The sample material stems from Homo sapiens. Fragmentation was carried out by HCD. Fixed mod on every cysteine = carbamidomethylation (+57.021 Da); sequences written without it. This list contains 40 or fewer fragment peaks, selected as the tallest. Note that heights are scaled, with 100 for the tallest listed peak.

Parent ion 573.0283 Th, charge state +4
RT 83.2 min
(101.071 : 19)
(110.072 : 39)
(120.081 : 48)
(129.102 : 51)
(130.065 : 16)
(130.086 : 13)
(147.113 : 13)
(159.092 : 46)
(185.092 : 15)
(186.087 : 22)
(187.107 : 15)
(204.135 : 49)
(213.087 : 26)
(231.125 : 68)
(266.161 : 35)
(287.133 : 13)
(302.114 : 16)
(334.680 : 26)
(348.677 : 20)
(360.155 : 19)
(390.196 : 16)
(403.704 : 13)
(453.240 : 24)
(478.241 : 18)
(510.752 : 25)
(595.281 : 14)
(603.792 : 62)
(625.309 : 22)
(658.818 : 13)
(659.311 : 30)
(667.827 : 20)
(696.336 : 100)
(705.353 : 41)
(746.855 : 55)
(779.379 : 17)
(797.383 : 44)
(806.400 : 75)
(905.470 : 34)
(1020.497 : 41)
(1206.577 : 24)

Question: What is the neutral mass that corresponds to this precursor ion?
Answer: 2288.084 Da; that is (m/z − 1.00728) times 4.

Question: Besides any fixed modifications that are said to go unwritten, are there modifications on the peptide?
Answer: No reportable modification.

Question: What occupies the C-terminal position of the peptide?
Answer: K = lysine.

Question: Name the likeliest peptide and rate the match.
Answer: KHPDFATTGQWDVTTERDGK
Estimated probability: 99%
Lower-ranked matches: nothing close

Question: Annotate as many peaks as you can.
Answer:
147.113 → y1
204.135 → y2
159.092 → y4^3
705.353 → y6
806.400 → y7
403.704 → y7^2
905.470 → y8
453.240 → y8^2
1020.497 → y9
510.752 → y9^2
1206.577 → y10
603.792 → y10^2
667.827 → y11^2
746.855 → y13^2
266.161 → b2
478.241 → b4
625.309 → b5
348.677 → b6^2
129.102 → y1-H2O
130.086 → y1-NH3
187.107 → y2-NH3
595.281 → y10-NH3^2
658.818 → y11-H2O^2
659.311 → y11-NH3^2
779.379 → b7-H2O
390.196 → b7-H2O^2
185.092 → int PD-CO
186.087 → int GQ
213.087 → int PD
287.133 → int TGQ
302.114 → int WD
360.155 → int PDF
101.071 → Imm-Q
110.072 → Imm-H
120.081 → Imm-F

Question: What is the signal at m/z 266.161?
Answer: That's b2 at m/z 266.161, in other words the first 2 residues (KH), charge 1+.

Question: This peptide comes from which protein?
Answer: Flavin-containing monooxygenase 3 (FMO3, P31513), residues 115 to 134.

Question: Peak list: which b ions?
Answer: b2, b4, b5 and b6.

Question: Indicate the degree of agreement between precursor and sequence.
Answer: The calculated value is m/z 573.0278, and the resulting error is +0.8 ppm.